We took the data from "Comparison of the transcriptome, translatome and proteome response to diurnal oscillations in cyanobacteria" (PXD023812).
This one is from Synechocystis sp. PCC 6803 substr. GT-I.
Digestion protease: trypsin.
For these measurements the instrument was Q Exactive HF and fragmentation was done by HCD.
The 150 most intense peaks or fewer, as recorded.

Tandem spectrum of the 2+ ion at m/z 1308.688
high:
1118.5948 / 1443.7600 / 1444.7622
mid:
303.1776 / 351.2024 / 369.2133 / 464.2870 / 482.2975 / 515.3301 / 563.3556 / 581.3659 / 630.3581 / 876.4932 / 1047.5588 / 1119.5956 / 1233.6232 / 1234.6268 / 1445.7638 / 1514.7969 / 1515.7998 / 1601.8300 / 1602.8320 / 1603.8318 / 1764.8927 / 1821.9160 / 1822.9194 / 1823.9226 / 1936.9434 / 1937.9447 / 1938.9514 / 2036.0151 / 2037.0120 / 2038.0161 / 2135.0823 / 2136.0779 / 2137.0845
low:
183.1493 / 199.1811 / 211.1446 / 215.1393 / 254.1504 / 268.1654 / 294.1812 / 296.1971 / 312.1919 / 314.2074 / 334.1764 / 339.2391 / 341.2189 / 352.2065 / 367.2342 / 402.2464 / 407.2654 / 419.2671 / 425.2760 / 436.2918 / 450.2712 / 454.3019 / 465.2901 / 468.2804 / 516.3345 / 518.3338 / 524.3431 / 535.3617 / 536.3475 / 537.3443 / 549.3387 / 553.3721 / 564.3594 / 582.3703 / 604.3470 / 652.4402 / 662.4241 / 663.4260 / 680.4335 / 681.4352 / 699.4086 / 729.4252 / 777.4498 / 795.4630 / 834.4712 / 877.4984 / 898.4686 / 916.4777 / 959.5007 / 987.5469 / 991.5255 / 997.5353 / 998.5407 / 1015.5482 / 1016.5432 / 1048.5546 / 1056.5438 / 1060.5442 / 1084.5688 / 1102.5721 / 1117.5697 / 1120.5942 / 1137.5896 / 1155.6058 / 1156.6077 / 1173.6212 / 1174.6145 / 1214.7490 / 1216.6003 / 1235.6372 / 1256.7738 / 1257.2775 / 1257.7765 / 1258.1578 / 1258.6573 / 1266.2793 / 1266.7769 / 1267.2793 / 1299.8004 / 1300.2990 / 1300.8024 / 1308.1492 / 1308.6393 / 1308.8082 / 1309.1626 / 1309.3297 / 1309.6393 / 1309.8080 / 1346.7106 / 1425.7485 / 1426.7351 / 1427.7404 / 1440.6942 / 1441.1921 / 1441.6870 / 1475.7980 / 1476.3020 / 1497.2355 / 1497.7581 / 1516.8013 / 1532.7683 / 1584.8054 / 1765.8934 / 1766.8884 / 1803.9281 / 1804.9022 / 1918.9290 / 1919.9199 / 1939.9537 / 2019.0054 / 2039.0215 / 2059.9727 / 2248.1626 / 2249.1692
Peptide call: GPLTIVVDGYSAPIN[Deamidated]AGNFVDLVQR
Posterior probability: 99%
Chemical formula: C118H186N30O37
Source protein: Putative thylakoid lumen peptidyl-prolyl cis-trans isomerase sll0408 (sll0408, Q55118)
Taxon: Synechocystis sp.
Observed mass: 2615.361 Da
Order taken from the database: G1-L3, G17-N18, Q24-R25
Peak annotations:
ion	m/z
y13	1443.7600
y13 iso1	1444.7622
y10	1118.5948
y15	1601.8300
y18	1936.9434
y17	1821.9160
y11	1233.6232
y15 iso1	1602.8320
y17 iso1	1822.9194
y18 iso1	1937.9447
y10 iso1	1119.5956
y19	2036.0151
y14	1514.7969
y4	515.3301
y19 iso1	2037.0120
b6-H2O	563.3556
y20 iso1	2136.0779
y13 iso2	1445.7638
y20	2135.0823
b5-H2O	464.2870
b4-H2O	351.2024
y14 iso1	1515.7998
y11 iso1	1234.6268
y9	1047.5588
b6	581.3659
y18 iso2	1938.9514
y7	876.4932
y15 iso2	1603.8318
y19 iso2	2038.0161
y17 iso2	1823.9226
b4	369.2133
y5	630.3581
y20 iso2	2137.0845
y2	303.1776
b5	482.2975
y16	1764.8927
a5	454.3019
y9 iso1	1048.5546
b7-H2O	662.4241
y16 iso1	1765.8934
y10 iso2	1120.5942
b7	680.4335
b3	268.1654
b8	795.4630
y7 iso1	877.4984
y3	402.2464
int. PLT-H2O	294.1812
b12-H2O	1155.6058
b12	1173.6212
b6-H2O iso1	564.3594
a6	553.3721
y14 iso2	1516.8013
b10	1015.5482
b10-H2O	997.5353
y6	729.4252
y4 iso1	516.3345
b5-H2O iso1	465.2901
y12	1346.7106
b12-H2O iso1	1156.6077
y11 iso2	1235.6372
y21	2248.1626
int. TIV	314.2074
y21 iso1	2249.1692
b11-H2O	1084.5688
y13-NH3	1426.7351
y11-NH3	1216.6003
b6 iso1	582.3703
y14-NH3	1497.7581
b8-H2O	777.4498
int. PLT	312.1919
int. LT	215.1393
int. PL-CO	183.1493
int. PLTI	425.2760
y18-H2O iso1	1919.9199
int. PLTIV	524.3431
b7-H2O iso1	663.4260
a4	341.2189
y13-H2O	1425.7485
b9-H2O	834.4712
b7 iso1	681.4352
y19 iso3	2039.0215
y17-NH3	1804.9022
y13-NH3 iso1	1427.7404
b11	1102.5721
b10-H2O iso1	998.5407
b10 iso1	1016.5432
y18-H2O	1918.9290
b12 iso1	1174.6145
b4-H2O iso1	352.2065
a10	987.5469
y16 iso2	1766.8884
a7	652.4402
y18 iso3	1939.9537
int. PL	211.1446
y15-NH3	1584.8054
int. TIV-H2O	296.1971